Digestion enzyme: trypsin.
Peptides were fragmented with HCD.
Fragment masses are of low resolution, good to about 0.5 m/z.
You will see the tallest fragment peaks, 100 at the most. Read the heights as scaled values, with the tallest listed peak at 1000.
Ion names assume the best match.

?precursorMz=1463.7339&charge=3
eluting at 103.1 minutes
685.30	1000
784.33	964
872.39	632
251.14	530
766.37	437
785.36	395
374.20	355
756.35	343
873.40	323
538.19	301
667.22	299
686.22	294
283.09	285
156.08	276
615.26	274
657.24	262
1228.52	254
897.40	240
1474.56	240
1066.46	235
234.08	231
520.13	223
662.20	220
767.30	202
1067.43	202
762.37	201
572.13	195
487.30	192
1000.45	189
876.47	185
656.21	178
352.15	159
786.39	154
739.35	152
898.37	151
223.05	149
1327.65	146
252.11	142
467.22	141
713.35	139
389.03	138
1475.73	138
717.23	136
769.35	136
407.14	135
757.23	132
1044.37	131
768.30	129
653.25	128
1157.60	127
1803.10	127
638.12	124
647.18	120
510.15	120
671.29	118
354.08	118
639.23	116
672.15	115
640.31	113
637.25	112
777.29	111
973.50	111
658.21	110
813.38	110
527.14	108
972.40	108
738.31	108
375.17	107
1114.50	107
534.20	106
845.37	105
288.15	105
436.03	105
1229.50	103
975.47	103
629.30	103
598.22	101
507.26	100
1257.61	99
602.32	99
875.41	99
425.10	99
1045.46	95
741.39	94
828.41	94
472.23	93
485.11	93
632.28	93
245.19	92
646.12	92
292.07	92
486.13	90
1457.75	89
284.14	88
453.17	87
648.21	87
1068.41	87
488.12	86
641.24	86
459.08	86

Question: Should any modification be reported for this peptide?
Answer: Modified: yes (carbamidomethylation on C33).

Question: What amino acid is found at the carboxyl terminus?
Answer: It is histidine (H).

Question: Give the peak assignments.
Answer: y1 156.08, y3 374.20, y5 662.20, y7 872.39, y8 1000.45, y9 1114.50, y10 1228.52, y11 1327.65, y12 1474.56, b2 251.14, b3 352.15, b4 467.22, b5 538.19, b6 685.30, b7 784.33, b10 1066.46, y4-NH3 485.11, b6-H2O 667.22, b7-H2O 766.37, a2 223.05, a6 657.24, a7 756.35, b4++ or b2-NH3 234.08, y3 isotope 375.17, b6 isotope 686.22, b7-H2O isotope 767.30, b7 isotope 785.36, y7 isotope 873.40, b10 isotope 1067.43, y10 isotope 1229.50

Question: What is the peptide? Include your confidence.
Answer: LHTDAFVPGQPFELQFLVLENEYQVFVNNKPIC[Carbamidomethyl]QFAH - 99%

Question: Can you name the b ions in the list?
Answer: b2, b3, b4, b5, b6, b7 and b10.